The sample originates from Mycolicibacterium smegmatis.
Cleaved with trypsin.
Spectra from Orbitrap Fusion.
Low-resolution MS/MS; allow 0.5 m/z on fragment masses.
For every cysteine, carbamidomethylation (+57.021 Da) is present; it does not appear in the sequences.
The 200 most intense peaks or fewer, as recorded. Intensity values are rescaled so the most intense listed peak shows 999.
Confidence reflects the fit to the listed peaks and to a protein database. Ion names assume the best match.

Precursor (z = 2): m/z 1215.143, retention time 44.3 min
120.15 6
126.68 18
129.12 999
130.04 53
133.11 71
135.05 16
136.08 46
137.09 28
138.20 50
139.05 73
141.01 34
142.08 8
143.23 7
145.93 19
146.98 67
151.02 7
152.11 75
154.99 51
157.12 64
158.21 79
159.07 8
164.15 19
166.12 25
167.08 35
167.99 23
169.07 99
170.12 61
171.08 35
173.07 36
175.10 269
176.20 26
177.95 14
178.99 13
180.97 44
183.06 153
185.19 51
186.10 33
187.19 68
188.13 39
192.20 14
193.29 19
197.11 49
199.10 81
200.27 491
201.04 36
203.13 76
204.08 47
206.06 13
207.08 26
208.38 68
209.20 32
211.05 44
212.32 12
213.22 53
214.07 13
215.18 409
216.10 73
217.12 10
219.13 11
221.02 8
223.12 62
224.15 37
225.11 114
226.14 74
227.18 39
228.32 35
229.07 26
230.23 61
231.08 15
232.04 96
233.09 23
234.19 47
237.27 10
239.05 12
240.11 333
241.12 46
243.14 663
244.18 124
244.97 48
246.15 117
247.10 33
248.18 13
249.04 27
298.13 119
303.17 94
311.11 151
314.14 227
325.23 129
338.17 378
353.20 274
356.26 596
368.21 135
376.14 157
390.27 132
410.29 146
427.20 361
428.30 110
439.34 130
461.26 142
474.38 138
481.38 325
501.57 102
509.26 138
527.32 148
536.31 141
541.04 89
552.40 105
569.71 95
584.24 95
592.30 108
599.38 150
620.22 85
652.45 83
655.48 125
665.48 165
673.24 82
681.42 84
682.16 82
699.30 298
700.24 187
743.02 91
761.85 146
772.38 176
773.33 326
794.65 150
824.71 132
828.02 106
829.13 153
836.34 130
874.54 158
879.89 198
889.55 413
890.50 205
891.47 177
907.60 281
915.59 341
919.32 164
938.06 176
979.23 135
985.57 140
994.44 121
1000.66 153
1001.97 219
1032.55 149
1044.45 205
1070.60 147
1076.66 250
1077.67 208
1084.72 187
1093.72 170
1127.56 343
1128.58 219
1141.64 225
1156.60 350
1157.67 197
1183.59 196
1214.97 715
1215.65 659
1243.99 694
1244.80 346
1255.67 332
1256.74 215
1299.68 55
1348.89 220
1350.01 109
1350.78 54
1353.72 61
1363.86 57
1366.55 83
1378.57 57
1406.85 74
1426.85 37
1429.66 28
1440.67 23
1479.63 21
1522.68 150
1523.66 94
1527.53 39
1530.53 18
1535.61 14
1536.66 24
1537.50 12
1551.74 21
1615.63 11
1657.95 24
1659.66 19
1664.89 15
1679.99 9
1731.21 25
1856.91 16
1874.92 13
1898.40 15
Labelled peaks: 157.12 (y1-H2O); 158.21 (y1-NH3); 175.10 (y1); 215.18 (a2); 225.11 (b2-H2O); 232.04 (y2); 243.14 (b2); 303.17 (y3); 338.17 (b3-H2O); 356.26 (b3); 390.27 (y4); 427.20 (b4); 428.30 (b4 isotope); 461.26 (y5); 527.32 (a5); 652.45 (b6); 681.42 (y7-H2O); 699.30 (y7); 761.85 (y15^2+); 794.65 (b8); 889.55 (y18^2+ or b9-H2O); 907.60 (b9); 915.59 (y9); 938.06 (y19^2+); 1001.97 (y20^2+); 1127.56 (y11); 1128.58 (y11 isotope); 1156.60 (b12-H2O); 1157.67 (b12-H2O isotope); 1255.67 (y12); 1256.74 (y12 isotope); 1522.68 (y15); 1523.66 (y15 isotope)
Proposed sequence: EILAKPAALPAVQPDTDTHASAGR [very strong, 99%]
Modifications: none
Explained intensity: 32%
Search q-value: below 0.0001
Residues the ladder does not order: E1-I2, P10-V12, P14-D15, T16-D17, T18-H19